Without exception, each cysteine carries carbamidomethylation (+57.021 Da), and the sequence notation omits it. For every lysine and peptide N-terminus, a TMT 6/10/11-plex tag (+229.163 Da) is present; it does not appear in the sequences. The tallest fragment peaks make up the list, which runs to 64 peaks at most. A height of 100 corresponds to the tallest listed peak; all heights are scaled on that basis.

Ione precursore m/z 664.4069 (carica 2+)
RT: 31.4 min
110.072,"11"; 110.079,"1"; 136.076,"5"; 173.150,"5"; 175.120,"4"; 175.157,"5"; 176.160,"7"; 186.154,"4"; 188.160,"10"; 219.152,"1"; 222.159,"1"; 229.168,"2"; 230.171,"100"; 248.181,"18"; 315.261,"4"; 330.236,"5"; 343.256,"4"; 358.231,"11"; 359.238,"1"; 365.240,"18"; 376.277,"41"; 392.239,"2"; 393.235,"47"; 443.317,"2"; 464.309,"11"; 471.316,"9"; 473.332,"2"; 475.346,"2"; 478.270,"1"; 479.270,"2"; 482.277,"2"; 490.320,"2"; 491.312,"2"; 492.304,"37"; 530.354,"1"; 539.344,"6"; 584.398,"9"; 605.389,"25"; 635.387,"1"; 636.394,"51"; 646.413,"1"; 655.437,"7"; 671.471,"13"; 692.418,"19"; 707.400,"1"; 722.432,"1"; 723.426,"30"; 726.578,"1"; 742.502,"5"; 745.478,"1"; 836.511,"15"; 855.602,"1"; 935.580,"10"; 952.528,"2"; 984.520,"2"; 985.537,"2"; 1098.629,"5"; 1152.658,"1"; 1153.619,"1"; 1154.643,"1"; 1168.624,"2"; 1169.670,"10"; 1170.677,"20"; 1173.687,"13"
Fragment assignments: 376.28 = y1+; 539.34 = y2+; 636.39 = y3+; 723.43 = y4+; 836.51 = y5+; 935.58 = y6+; 393.24 = b1+; 492.30 = b2+; 605.39 = b3+; 692.42 = b4+; 365.24 = a1+; 464.31 = a2+; 136.08 = imm Y; 230.17 = whole tag
Match: YVLSPYK, probability 99%
Modifications: only the fixed ones
Molecular formula: C59[13C]8H104N10[15N]2O15
Theoretical neutral mass: 1326.7953 Da
Explained intensity: 65%
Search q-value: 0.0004
Taxon: Homo sapiens
Measured neutral mass: 1326.799 Da
Probable second peptide in the scan: QILAPVVK, 2+, precursor 663.45. Ions: 471.32 = b2+; 475.35 = y2+; 584.40 = b3+; 655.44 = b4+; 671.47 = y4+; 742.50 = y5+

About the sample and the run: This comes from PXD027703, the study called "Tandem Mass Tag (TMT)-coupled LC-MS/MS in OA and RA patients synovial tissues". Organism of origin: Homo sapiens. Sample conditions: run type: fraction series; material: synovial tissue; mixed groups: rheumatoid arthritis pools and osteoarthritis pools; extract: high pH reversed-phase peptide fraction. The sample was digested using trypsin. Acquisition: HCD on Q Exactive.